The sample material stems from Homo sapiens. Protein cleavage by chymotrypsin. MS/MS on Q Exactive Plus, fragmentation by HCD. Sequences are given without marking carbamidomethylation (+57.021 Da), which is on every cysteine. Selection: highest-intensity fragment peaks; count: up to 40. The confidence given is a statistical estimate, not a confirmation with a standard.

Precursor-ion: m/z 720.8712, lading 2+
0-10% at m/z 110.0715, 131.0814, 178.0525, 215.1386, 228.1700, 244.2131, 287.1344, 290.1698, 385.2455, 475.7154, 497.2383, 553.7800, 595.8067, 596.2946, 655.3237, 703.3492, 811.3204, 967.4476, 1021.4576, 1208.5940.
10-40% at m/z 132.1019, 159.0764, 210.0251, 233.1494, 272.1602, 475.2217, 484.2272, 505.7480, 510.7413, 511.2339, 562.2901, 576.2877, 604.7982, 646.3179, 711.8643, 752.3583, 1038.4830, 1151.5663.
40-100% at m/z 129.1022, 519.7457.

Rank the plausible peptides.
KVEEEHTNAIGTL
Conf.: almost certain, 99%

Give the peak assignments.
  110.0715 immonium H
  131.0814 int. GT-CO
  132.1019 y1
  159.0764 int. GT
  215.1386 y2-H2O
  228.1700 b2
  233.1494 y2
  272.1602 y3-H2O
  287.1344 int. TNA
  290.1698 y3
  385.2455 y4-H2O
  475.2217 b8-H2O++
  475.7154 b8-NH3++
  484.2272 b8++
  510.7413 b9-H2O++
  511.2339 b9-NH3++
  519.7457 b9++
  576.2877 b10++
  604.7982 b11++
  646.3179 b12-H2O++
  655.3237 b12++
  711.8643 precursor-H2O++
  752.3583 b6
  967.4476 b8
  1021.4576 b9-NH3
  1038.4830 b9
  1151.5663 b10
  1208.5940 b11